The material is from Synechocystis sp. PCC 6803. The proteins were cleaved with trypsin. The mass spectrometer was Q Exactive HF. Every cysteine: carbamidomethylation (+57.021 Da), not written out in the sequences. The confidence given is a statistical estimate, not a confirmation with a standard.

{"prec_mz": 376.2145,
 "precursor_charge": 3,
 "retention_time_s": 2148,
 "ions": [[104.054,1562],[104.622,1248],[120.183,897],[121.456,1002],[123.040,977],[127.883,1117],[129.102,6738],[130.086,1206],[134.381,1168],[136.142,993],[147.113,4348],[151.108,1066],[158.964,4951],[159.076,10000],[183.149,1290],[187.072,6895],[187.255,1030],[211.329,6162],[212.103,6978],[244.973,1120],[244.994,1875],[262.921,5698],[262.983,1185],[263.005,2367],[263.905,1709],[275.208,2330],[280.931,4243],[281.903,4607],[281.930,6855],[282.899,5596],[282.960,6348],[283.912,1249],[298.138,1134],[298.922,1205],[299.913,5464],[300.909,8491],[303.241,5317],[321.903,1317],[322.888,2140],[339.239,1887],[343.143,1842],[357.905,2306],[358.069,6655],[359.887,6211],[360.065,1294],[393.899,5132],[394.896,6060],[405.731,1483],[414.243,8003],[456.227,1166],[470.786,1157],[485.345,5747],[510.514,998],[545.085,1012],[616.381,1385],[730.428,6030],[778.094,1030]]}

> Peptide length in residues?
The peptide is 10 residues long.

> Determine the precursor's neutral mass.
1125.622 Da, where the mass equals 3 times (m/z − 1.00728).

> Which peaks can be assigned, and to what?
ion	m/z
y1 +K	147.113
y2 +K	275.208
y4 +PI	485.345
y5 +M	616.381
y6 +N	730.428
y7(2+) +P	414.243
y8(2+) +L	470.786
b2 +DA	187.072
y1-H2O	129.102
y1-NH3	130.086
y7-NH3(2+)	405.731
a2	159.076
PIK internal	339.239
PNM internal	343.143
LPNM internal	456.227
Imm-M	104.054

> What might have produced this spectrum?
DALPNMPIKK (prob. 99%)